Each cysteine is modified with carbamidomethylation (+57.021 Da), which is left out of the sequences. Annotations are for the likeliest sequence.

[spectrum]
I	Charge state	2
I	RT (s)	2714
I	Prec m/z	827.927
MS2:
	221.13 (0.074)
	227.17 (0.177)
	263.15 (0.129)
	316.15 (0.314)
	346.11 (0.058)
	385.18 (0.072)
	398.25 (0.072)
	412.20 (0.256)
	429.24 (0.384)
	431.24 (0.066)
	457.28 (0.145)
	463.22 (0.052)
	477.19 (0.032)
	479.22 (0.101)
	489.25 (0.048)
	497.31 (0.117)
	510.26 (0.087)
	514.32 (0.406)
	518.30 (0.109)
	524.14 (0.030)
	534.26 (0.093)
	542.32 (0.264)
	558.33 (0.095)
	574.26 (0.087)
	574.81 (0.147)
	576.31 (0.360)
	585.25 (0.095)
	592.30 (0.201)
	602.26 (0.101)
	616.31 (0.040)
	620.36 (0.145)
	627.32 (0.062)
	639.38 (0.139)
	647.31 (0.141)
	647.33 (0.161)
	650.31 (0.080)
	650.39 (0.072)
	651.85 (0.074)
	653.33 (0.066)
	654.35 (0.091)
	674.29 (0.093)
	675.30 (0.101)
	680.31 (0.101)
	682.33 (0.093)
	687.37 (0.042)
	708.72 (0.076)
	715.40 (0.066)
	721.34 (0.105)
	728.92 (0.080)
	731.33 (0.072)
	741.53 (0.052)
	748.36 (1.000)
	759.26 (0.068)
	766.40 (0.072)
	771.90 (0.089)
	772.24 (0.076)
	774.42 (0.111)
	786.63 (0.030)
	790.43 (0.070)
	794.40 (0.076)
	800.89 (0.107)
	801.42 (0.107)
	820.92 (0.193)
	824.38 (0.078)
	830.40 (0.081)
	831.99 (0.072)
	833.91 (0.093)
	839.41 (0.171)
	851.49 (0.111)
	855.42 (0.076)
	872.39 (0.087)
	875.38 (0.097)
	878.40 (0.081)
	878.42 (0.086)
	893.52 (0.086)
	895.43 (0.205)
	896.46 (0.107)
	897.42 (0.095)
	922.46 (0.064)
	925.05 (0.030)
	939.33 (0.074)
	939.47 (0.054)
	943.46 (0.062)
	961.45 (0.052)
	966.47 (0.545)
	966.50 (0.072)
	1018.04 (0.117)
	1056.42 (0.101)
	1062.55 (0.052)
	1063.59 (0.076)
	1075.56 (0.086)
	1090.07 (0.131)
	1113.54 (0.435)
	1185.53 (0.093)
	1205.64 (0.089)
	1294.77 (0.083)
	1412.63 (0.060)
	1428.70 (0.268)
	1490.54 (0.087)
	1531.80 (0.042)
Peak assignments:
- 227.17: b2
- 316.15: ISD internal
- 429.24: b4
- 489.25: y4
- 514.32: a5
- 542.32: b5
- 647.31: y6
- 731.33: y7-NH3
- 748.36: y7
- 878.40: y8-NH3
- 895.43: y8
- 966.47: y9
- 1113.54: y10
- 1428.70: y13
Peptide call: IISDIFAFTSANMPK (99%)
Mods: none; Molecular formula: C76H119N17O22S; Intensity explained: 35%; Bonds covered: 8 of 14; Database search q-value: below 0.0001; From protein: Methylmalonyl-CoA mutase (CCNA_02459, A0A0H3C9U4); Taxon: Caulobacter vibrioides; Observed mass: 1653.839 Da; Order not shown by the fragments: S3-D4, S10-A11, N12-K15

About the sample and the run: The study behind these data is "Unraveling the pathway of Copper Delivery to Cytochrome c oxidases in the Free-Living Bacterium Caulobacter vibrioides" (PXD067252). The sample originates from Caulobacter vibrioides NA1000. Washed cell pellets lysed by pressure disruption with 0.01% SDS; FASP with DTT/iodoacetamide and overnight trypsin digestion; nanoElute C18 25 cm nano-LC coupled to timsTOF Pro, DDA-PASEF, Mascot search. The sample: strain: NA1000; material: whole cells. Protease used: trypsin. Instrument used: timsTOF Pro.